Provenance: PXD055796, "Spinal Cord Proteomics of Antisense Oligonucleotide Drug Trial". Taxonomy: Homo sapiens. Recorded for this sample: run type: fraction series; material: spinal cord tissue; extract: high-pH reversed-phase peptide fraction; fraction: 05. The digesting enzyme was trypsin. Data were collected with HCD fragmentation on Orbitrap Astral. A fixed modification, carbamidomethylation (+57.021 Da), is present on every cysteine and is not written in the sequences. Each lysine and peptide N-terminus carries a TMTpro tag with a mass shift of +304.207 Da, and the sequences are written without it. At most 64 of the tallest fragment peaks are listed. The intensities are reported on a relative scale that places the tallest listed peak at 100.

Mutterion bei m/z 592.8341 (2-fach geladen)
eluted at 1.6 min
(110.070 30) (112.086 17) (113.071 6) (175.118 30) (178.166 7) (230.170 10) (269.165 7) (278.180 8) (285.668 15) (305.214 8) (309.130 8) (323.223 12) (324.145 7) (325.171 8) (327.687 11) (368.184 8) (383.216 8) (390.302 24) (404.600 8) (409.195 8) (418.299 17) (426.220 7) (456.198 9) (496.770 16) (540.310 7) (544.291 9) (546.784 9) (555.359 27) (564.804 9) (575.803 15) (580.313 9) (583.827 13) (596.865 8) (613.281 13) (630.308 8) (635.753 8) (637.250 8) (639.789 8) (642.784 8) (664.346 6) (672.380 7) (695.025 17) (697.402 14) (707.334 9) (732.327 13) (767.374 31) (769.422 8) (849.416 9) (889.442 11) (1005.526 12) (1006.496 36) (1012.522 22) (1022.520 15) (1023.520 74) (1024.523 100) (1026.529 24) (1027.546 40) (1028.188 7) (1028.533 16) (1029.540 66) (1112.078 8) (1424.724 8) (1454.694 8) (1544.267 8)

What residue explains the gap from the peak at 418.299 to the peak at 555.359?
Between the peaks lies a gap of 137.060, matching histidine (H), for which the residue mass is 137.059.

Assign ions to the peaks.
m/z 110.070: H immonium
m/z 112.086: R-NH3 immonium
m/z 175.118: y1
m/z 305.214: cleaved tag
m/z 309.130: internal GHN
m/z 390.302: a1
m/z 409.195: y3-NH3
m/z 418.299: b1
m/z 426.220: y3
m/z 456.198: internal FGHN
m/z 496.770: b6-H2O(2+)
m/z 555.359: b2
m/z 583.827: parent-H2O(2+)
m/z 613.281: y5-NH3
m/z 630.308: y5
m/z 767.374: y6

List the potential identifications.
LHFGHNR (95%)